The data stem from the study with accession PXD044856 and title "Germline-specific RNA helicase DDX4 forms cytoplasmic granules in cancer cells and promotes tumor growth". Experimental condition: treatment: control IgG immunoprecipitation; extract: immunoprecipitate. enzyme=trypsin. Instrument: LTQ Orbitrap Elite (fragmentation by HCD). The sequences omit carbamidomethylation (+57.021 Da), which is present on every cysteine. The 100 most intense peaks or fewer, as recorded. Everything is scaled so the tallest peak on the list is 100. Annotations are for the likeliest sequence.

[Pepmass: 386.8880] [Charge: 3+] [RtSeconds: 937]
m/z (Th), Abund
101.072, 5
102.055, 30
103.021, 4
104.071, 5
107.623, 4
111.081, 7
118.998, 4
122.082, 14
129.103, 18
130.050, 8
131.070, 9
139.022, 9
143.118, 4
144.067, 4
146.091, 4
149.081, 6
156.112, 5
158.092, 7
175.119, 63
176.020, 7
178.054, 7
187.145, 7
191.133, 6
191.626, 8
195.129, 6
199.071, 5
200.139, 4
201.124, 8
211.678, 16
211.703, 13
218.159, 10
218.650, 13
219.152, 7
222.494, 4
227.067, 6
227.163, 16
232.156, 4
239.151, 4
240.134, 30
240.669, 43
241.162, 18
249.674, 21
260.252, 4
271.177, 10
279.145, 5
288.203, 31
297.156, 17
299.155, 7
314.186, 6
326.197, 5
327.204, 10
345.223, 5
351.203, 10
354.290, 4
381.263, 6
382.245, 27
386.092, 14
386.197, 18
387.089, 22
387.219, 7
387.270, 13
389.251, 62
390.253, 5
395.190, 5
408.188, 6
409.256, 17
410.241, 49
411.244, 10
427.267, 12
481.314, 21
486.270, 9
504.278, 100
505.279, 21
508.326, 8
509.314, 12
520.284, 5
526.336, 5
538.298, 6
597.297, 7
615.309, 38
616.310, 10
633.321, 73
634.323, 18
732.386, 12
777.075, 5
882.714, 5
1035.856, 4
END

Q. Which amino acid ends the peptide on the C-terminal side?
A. R (arginine).

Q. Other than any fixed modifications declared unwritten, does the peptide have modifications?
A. None to report.

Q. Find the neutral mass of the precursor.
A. Mass (neutral) 1157.642 Da, computed as (m/z − 1.00728) × 3.

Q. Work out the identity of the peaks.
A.
175.119 → y(1) +R
288.203 → y(2) +L
389.251 → y(3) +T
195.129 → y(3)++
504.278 → y(4) +D
633.321 → y(5) +E
732.386 → y(6) +V
314.186 → b(3) +QKG
427.267 → b(4) +L
526.336 → b(5) +V
158.092 → y(1)-NH3
271.177 → y(2)-NH3
486.270 → y(4)-H2O
615.309 → y(5)-H2O
239.151 → b(2)-H2O
240.134 → b(2)-NH3
297.156 → b(3)-NH3
149.081 → b(3)-NH3++
409.256 → b(4)-H2O
410.241 → b(4)-NH3
508.326 → b(5)-H2O
509.314 → b(5)-NH3
101.072 → a(1)
102.055 → imm(E)
390.253 → y(3) iso1
411.244 → b(4)-NH3 iso1
505.279 → y(4) iso1
616.310 → y(5)-H2O iso1
634.323 → y(5) iso1

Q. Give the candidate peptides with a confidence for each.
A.
  QKGLVEDTLR [0.99]

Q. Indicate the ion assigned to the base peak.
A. The signal at m/z 504.278 is annotated y(4): the last 4 residues (DTLR), charge 1+.